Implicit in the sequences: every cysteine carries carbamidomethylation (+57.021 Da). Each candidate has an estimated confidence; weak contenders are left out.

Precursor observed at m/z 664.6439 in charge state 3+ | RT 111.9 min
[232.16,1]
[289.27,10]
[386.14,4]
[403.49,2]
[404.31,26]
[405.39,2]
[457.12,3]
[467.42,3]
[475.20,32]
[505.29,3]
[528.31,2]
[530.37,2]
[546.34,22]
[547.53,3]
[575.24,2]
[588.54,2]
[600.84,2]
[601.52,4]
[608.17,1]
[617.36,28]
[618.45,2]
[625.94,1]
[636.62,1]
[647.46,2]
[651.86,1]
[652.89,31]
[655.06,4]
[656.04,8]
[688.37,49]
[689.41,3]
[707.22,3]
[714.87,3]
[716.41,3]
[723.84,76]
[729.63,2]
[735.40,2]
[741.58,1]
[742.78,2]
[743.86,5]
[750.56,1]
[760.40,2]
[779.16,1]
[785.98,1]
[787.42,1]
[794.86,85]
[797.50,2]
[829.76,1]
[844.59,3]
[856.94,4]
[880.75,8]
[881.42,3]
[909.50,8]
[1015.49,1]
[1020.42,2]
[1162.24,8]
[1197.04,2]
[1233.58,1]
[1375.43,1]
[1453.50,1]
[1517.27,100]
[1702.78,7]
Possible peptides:
1) GGYGGLGGGSDAAAAAAAAAADGGR	confident, 99%
Explained intensity: 66% | Organism: Trichonephila clavipes | Measured neutral mass: 1990.910 Da | Residues the ladder does not order: G1-L6, G7-A16
Ion assignments:
289.27 → y3
404.31 → y4
475.20 → y5
546.34 → y6
617.36 → y7
688.37 → y8
505.29 → b6
1233.58 → b16
652.89 → b17^2+
723.84 → b19^2+
794.86 → b21^2+
909.50 → b24^2+
386.14 → y4-H2O
457.12 → y5-H2O
528.31 → y6-H2O
714.87 → b19-H2O^2+
405.39 → y4 isotope
547.53 → y6 isotope
618.45 → y7 isotope
689.41 → y8 isotope

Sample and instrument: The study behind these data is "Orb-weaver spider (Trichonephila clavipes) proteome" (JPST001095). The sample is from Trichonephila clavipes. Conditions of this sample: material: dragline silk. The sample was digested using trypsin. MS used: LTQ Orbitrap. Low-resolution MS/MS; allow 0.5 m/z on fragment masses.